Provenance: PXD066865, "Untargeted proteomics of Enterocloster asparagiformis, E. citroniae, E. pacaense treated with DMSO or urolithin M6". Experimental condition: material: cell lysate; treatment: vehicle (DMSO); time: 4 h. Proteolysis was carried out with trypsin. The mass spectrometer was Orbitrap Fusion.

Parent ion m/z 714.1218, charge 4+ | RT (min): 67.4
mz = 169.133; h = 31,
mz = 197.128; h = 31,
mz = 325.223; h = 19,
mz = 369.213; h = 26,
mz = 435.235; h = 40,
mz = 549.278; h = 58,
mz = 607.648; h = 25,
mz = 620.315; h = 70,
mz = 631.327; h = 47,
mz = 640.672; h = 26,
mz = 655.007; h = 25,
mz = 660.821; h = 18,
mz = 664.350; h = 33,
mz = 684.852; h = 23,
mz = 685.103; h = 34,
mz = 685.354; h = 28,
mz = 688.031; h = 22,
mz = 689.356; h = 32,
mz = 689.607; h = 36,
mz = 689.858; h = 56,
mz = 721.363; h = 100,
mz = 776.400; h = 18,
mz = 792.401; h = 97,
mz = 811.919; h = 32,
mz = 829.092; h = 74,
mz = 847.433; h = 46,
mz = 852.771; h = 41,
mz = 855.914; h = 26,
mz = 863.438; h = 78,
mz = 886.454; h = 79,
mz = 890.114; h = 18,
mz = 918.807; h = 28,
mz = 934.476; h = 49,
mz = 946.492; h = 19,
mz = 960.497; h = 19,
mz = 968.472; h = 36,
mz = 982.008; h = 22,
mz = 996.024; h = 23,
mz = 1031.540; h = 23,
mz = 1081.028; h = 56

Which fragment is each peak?
435.235 -> y3, 549.278 -> y4, 620.315 -> y5, 721.363 -> y6, 792.401 -> y7, 863.438 -> y8, 934.476 -> y9, 855.914 -> y16²⁺, 968.472 -> y18²⁺, 1081.028 -> y20²⁺, 829.092 -> y23³⁺, 852.771 -> y24³⁺, 886.454 -> y25³⁺, 918.807 -> y26³⁺, 689.356 -> y26⁴⁺, 197.128 -> b2, 369.213 -> b4, 960.497 -> b18²⁺, 640.672 -> b18³⁺, 996.024 -> b19²⁺, 664.350 -> b19³⁺, 1031.540 -> b20²⁺, 688.031 -> b20³⁺, 169.133 -> a2, 325.223 -> int. PVK, 689.607 -> y26⁴⁺ 13C, 689.858 -> y26⁴⁺ 13C2

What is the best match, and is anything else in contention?
VPTAPVKPQPQPLHGDQEAAATANPYR - confident